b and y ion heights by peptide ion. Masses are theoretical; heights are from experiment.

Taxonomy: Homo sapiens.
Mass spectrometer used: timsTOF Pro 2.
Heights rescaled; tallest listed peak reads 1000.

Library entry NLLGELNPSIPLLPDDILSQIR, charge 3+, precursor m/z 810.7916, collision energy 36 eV
341.218,"296" <b(3)>
416.262,"792" <y(3)>
503.294,"736" <y(4)>
527.282,"679" <b(5)>
528.788,"509" <y(9)²⁺>
585.330,"679" <y(10)²⁺>
616.378,"553" <y(5)>
640.366,"403" <b(6)>
690.398,"1000" <y(12)²⁺>
729.462,"591" <y(6)>
746.940,"428" <y(13)²⁺>
754.409,"277" <b(7)>
838.983,"591" <y(15)²⁺>
844.489,"277" <y(7)>
938.494,"384" <b(9)>
959.516,"321" <y(8)>
1045.578,"396" <y(19)²⁺>
1051.578,"314" <b(10)>
1056.568,"447" <y(9)>
1169.652,"251" <y(10)>
1261.715,"352" <b(12)>
1379.789,"245" <y(12)>

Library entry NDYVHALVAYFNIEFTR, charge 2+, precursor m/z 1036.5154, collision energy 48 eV
629.268,"1000" <b(5)>
700.305,"541" <b(6)>
813.389,"633" <b(7)>
1160.573,"714" <y(9)>
1259.642,"623" <y(10)>
1372.726,"673" <y(11)>

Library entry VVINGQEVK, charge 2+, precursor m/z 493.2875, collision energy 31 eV
312.228,"176" <b(3)>
375.224,"189" <y(3)>
483.293,"24" <b(5)>
503.282,"94" <y(4)>
560.304,"415" <y(5)>
611.351,"220" <b(6)>
674.347,"1000" <y(6)>
740.394,"194" <b(7)>
787.431,"792" <y(7)>
886.499,"315" <y(8)>